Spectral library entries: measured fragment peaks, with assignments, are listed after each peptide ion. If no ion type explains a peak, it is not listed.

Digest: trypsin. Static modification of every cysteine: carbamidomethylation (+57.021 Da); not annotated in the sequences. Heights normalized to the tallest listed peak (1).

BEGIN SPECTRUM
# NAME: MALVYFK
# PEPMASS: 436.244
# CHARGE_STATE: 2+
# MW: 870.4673
mz        Height    ion
175.0915  1.000     a2
457.2395  0.890     y3
130.0812  0.880     y1-NH3
740.4198  0.880     y6
284.1949  0.579     int. ALV
136.0775  0.550     Imm-Y
669.3942  0.361     y5
316.1695  0.361     b3
410.2102  0.332     int. VYF
556.3080  0.332     y4
447.2608  0.330     int. ALVY
END SPECTRUM
Confidence: 0.99